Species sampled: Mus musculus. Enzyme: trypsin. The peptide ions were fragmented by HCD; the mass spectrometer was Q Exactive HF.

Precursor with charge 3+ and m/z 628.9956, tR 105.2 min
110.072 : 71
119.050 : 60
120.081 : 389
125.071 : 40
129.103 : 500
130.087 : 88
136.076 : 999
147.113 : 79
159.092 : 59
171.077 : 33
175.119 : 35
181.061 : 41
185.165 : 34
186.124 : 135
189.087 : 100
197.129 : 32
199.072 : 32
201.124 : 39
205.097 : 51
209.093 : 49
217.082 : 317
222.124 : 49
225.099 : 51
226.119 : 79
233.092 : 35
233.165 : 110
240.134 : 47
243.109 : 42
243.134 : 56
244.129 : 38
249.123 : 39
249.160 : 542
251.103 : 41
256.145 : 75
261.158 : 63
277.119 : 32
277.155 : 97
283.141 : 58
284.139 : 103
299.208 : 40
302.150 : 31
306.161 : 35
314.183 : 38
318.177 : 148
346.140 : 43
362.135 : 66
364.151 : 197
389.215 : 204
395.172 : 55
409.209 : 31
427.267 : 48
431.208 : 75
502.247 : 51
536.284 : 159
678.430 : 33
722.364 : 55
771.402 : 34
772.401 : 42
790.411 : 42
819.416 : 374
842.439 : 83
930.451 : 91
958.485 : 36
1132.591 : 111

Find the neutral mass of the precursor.
1883.965 Da [(m/z − 1.00728) × 3].

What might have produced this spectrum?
{"LYSEFLGKQPWFAGNK": "99%"}

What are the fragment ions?
imm F (120.081); y1-H2O (129.103); y1-NH3 (130.087); imm Y (136.076); y1 (147.113); imm W (159.092); int(GK) (186.124); int(SE-CO) (189.087); int(SE-H2O) (199.072); int(SE) (217.082); int(QP) (226.119); int(YS-H2O) (233.092); int(AGN) (243.109); y2-NH3 (244.129); int(EF-CO) (249.123); a2 (249.160); int(YS) (251.103); int(PW-CO) (256.145); y2 (261.158); int(EF) (277.119); b2 (277.155); int(PW) (284.139); int(LGK) (299.208); int(GKQ) (314.183); y3 (318.177); int(SEF-H2O) (346.140); int(SEF) (364.151); y4 (389.215); int(LGKQ) (427.267); int(PWF) (431.208); int(PWFA) (502.247); y5 (536.284); y6 (722.364); y7 (819.416); y8-NH3 (930.451); y10 (1132.591)

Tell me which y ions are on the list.
y1, y2, y3, y4, y5, y6, y7 and y10.

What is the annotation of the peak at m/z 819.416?
The ion at m/z 819.416 is y7, corresponding to the last 7 residues (PWFAGNK), charge 1+.

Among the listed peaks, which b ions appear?
b2.

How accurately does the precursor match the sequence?
With a calculated m/z of 628.9929, the error comes to +4.2 ppm.